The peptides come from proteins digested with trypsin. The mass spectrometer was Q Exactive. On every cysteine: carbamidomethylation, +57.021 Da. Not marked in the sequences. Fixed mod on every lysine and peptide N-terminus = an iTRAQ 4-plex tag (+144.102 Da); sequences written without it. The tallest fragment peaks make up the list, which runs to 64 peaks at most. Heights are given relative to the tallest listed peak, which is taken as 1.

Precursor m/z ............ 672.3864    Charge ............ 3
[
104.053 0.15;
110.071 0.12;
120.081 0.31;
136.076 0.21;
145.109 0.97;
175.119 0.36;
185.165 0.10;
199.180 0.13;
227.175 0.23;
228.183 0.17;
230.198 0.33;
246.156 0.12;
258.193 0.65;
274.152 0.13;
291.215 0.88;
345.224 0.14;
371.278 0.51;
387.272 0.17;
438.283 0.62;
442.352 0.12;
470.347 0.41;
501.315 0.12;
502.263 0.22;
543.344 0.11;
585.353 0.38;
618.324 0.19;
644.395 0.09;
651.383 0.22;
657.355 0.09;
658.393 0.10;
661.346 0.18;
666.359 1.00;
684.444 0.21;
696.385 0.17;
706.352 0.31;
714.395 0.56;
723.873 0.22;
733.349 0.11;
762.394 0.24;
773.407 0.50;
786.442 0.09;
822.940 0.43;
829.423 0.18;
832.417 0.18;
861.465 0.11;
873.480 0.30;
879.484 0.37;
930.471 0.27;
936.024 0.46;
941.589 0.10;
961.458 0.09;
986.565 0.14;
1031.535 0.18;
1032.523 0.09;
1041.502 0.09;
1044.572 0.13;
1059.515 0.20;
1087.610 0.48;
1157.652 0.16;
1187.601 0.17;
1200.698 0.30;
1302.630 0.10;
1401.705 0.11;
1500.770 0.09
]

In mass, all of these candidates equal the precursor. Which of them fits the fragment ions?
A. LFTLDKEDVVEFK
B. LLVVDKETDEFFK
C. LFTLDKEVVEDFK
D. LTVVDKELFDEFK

Select B (LLVVDKETDEFFK).

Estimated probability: 0.99
Fragment matches: 666.359: y8²⁺; 145.109: tag ion; 291.215: y1; 258.193: b1; 438.283: y2; 714.395: y4; 371.278: b2; 773.407: y10²⁺; 822.940: y11²⁺; 470.347: b3; 585.353: y3; 879.484: y12²⁺; 230.198: a1; 120.081: imm F; 930.471: y6; 651.383: b9²⁺; 723.873: y9²⁺; 684.444: b5; 1059.515: y7; 618.324: DKET internal; 829.423: y5; 696.385: y4-H2O; 442.352: a3; 543.344: b7²⁺; 657.355: y8-H2O²⁺; 1041.502: y7-H2O